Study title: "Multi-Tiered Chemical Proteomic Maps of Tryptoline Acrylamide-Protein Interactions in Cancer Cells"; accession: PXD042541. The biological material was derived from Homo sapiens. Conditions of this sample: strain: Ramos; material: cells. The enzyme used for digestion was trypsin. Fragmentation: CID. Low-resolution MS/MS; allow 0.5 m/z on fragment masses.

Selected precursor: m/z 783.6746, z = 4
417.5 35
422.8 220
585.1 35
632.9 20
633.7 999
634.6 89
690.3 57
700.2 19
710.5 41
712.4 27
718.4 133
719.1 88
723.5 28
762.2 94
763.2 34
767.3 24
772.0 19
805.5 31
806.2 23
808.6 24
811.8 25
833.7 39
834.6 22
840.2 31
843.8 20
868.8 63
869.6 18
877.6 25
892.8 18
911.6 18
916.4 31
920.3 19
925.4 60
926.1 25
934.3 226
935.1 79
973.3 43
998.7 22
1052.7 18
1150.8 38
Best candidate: TGSPGGPGVSGGSPAGGAGGGSSGLPPSTK(+304.21)K(+304.21)
Confidence: fairly high
Modifications: a TMTpro tag on K30 and a TMTpro tag on K31; Mass error: +6.0 ppm; Explained intensity: 56%; Bond coverage: 6 of 30; From protein: Cytoplasmic dynein 1 light intermediate chain 1 (DYNC1LI1, Q9Y6G9); Protein positions: 456-486; Organism: Homo sapiens; Measured neutral mass: 3130.669 Da
Peak assignments: y6++ at 633.7, b25++ at 934.3, y8++ at 718.4, b21++ or y9++ at 762.2, b9 at 710.5, y5-H2O at 1150.8, y5++ at 585.1, b24++ at 877.6, b13 at 998.7